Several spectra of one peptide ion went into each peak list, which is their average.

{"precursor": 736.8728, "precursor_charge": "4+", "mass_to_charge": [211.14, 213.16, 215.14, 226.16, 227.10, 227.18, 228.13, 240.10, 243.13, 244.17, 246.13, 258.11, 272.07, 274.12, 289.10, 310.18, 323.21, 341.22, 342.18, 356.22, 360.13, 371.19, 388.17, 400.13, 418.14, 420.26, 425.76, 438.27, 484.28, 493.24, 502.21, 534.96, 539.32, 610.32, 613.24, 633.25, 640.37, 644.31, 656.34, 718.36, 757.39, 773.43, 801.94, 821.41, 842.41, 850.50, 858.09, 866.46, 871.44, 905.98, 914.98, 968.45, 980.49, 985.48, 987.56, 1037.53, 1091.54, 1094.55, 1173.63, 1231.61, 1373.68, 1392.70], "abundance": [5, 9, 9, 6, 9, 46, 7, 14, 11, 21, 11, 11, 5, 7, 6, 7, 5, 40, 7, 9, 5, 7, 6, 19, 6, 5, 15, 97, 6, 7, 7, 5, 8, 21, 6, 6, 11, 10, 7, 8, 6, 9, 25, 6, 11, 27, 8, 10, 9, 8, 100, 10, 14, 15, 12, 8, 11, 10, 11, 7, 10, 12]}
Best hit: ILEQC[+57.0215]LNNMPEGPFKADHPLTTPPPK, 99%
Molecular formula: C131H206N34O39S2 | Calculated mass: 2943.4623 Da | Matched intensity: 85% | Bonds covered: 19 of 25 | Stretches of unproven order: P13-K15, A16-D17, P19-L20, P25-K26
Peaks accounted for: 211.14: internal PL, 215.14: internal LT, 226.16: y(2)-H2O, 227.10: internal PE, 227.18: b(2), 228.13: internal LN, 240.10: internal EQ-H2O, 243.13: internal LE, 244.17: y(2), 246.13: internal C[+57.0215]L-CO, 258.11: internal EQ, 274.12: internal C[+57.0215]L, 289.10: internal QC[+57.0215], 323.21: y(3)-H2O, 341.22: y(3), 342.18: internal LNN, 356.22: b(3), 360.13: internal NNM, 371.19: internal LEQ, 388.17: internal C[+57.0215]LN, 400.13: internal EQC[+57.0215]-H2O, 418.14: internal EQC[+57.0215], 420.26: y(4)-H2O, 425.76: y(8)++, 438.27: y(4), 484.28: b(4), 502.21: internal C[+57.0215]LNN, 534.96: y(15)+++, 539.32: y(5), 610.32: y(17)+++, 640.37: y(6), 644.31: b(5), 656.34: internal PEGPFK, 757.39: b(6), 773.43: y(14)++, 801.94: y(15)++, 850.50: y(8), 866.46: y(16)++, 871.44: b(7), 905.98: y(17)-H2O++, 914.98: y(17)++, 968.45: b(8)-NH3, 985.48: b(8), 987.56: y(9), 1037.53: y(19)++, 1094.55: y(20)++, 1173.63: y(11)

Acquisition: This one is from Escherichia coli. Fragmentation method: HCD.